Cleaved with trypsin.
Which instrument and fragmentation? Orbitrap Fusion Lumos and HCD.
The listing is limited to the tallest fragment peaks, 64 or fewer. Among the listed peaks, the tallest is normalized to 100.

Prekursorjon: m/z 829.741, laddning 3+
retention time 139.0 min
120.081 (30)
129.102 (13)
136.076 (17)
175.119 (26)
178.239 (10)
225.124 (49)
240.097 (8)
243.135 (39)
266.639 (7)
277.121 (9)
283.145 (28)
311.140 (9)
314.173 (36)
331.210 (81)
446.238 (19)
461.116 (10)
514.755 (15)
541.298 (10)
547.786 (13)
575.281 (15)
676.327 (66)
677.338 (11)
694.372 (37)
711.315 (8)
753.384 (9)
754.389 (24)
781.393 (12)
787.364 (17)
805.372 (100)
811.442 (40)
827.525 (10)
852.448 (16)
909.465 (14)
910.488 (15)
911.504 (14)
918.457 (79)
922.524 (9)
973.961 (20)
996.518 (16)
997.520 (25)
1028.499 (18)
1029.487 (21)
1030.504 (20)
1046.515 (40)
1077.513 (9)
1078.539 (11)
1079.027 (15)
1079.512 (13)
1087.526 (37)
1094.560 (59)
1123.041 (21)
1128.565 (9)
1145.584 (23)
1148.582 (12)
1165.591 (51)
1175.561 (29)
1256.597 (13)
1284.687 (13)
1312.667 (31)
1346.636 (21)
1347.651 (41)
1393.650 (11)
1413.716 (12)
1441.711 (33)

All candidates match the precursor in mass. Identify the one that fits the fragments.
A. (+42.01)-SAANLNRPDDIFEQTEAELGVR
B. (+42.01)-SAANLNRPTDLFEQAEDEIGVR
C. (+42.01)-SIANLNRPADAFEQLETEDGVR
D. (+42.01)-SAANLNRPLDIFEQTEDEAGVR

The answer is C.

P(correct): 0.99
Fragment assignments: 805.37 is y7; 331.21 is y3; 918.46 is y8; 676.33 is y6; 1094.56 is b10; 1165.59 is b11; 225.12 is b2-H2O; 1046.52 is y9; 811.44 is b7; 243.14 is b2; 1087.53 is y19++; 314.17 is b3; 1441.71 is b13; 1312.67 is b12; 120.08 is immonium F; 1175.56 is y10; 175.12 is y1; 1123.04 is y20++; 1029.49 is y9-NH3; 973.96 is y17++; 1030.50 is y18++; 446.24 is y4; 1028.50 is y9-H2O; 787.36 is y7-H2O; 1079.03 is b19++; 575.28 is y5; 514.76 is y9-H2O++; 547.79 is b10++; 1413.72 is a13; 1148.58 is b11-NH3; 1078.54 is y19-H2O++; 1393.65 is y12; 541.30 is b5; 277.12 is int FE